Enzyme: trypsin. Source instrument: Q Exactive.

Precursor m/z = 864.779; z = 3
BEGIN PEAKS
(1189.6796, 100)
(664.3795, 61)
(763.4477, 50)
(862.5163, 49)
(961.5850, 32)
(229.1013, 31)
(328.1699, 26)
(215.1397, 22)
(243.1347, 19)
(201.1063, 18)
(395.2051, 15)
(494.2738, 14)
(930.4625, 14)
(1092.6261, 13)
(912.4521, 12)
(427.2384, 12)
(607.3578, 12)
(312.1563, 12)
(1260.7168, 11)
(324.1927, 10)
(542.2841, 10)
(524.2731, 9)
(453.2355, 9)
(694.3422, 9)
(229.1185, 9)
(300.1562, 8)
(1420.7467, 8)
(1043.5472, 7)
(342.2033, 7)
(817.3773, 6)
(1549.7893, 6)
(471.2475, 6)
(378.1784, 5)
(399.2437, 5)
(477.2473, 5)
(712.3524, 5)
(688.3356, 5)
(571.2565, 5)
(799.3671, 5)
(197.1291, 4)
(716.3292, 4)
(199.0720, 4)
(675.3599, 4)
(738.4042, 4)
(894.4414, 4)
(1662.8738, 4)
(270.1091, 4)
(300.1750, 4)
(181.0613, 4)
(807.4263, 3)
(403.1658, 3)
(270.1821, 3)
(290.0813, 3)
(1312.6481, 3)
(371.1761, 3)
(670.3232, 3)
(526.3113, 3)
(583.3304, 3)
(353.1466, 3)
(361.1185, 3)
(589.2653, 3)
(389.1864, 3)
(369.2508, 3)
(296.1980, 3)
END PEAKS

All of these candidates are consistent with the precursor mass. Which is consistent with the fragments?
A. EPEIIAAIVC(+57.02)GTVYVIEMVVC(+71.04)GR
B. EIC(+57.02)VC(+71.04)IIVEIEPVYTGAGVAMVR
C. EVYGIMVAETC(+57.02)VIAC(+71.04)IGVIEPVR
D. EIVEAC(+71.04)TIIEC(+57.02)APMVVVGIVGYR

Answer: D

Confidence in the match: 90%
Interpreted peaks: 395.2051 y3 +GYR, 494.2738 y4 +V, 607.3578 y5 +I, 664.3795 y6 +G, 763.4477 y7 +V, 862.5163 y8 +V, 961.5850 y9 +V, 1092.6261 y10 +M, 1189.6796 y11 +P, 1260.7168 y12 +A, 1420.7467 y13 +C(+57.02), 1549.7893 y14 +E, 1662.8738 y15 +I, 243.1347 b2 +EI, 342.2033 b3 +V, 471.2475 b4 +E, 542.2841 b5 +A, 716.3292 b6 +C(+71.04), 817.3773 b7 +T, 930.4625 b8 +I, 1043.5472 b9 +I, 378.1784 y3-NH3, 477.2473 y4-NH3, 324.1927 b3-H2O, 453.2355 b4-H2O, 524.2731 b5-H2O, 799.3671 b7-H2O, 912.4521 b8-H2O, 215.1397 a2, 688.3356 a6, 201.1063 internal-PM-CO, 229.1013 internal-PM, 229.1185 internal-VE, 270.1821 internal-VGI, 290.0813 internal-EC(+57.02), 300.1562 internal-VEA, 328.1699 internal-PMV, 361.1185 internal-EC(+57.02)A, 369.2508 internal-VVGI, 371.1761 internal-C(+71.04)TI-H2O, 389.1864 internal-C(+71.04)TI, 403.1658 internal-IEC(+57.02), 427.2384 internal-PMVV, 526.3113 internal-PMVVV, 583.3304 internal-PMVVVG